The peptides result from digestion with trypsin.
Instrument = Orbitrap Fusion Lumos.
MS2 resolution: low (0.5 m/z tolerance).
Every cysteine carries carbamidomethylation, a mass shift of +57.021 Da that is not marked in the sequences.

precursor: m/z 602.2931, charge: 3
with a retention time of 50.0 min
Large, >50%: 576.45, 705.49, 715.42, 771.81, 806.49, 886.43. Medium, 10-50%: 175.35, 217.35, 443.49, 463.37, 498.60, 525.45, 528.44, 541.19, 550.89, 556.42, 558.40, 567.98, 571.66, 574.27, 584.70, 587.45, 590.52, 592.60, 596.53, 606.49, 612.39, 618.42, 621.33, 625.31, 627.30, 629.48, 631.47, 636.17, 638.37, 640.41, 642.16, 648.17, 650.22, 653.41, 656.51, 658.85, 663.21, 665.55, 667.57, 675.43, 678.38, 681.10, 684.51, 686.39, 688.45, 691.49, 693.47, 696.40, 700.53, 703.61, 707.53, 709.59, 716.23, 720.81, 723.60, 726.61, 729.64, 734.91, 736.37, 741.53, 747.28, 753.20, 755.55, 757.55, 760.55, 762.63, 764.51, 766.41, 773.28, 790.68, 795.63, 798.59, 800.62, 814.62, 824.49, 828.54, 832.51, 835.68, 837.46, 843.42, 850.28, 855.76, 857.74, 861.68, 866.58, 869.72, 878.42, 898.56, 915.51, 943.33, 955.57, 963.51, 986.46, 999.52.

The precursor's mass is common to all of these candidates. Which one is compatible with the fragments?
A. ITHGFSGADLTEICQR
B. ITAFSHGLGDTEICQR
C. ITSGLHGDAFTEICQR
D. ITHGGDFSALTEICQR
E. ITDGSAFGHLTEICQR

Best fit: A
The b and y ion matches total 14 for A, 10 for B, 10 for C, 11 for D and 12 for E.

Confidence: 0.99
Peak labels: y1 = 175.35, y3 = 463.37, y4 = 576.45, y5 = 705.49, y6 = 806.49, b5 = 556.42, b7 = 700.53, b9 = 886.43, b11(2+) = 550.89, y4-18 = 558.40, y5-17 = 688.45, b12-18(2+) = 606.49